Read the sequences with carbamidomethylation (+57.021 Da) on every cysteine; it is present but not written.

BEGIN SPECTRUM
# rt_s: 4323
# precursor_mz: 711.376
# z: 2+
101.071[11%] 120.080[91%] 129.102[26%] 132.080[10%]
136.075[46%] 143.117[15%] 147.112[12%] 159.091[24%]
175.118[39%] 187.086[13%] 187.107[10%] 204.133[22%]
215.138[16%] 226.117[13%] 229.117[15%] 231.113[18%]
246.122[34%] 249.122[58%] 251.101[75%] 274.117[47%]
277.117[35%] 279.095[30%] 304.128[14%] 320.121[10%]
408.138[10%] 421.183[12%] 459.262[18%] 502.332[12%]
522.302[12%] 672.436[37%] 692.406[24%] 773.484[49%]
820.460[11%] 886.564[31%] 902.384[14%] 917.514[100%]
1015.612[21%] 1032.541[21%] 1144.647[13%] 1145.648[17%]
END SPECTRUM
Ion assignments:
Imm-Q: 101.07
Imm-F: 120.08
y1: 175.12
a2: 249.12
b2: 277.12
y8²⁺: 459.26
y4: 522.30
y6: 692.41
y7: 820.46
y8: 917.51
y9: 1032.54
Ranked matches:
1) EFIDPQGLFSIR (99%)
Monoisotopic mass: 1420.7351 Da; Cleavages seen: 7 of 11; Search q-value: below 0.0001; Species: Phaeodactylum tricornutum; Observed mass: 1420.737 Da; Order not fixed by the main ion series: E1-F2, G7-L8, F9-I11

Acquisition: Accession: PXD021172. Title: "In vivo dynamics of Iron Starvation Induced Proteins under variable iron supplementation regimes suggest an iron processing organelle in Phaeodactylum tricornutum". Sampled organism(s): Phaeodactylum tricornutum. Sample details: material: cells. Protein cleavage by trypsin. Instrument: Q Exactive Plus.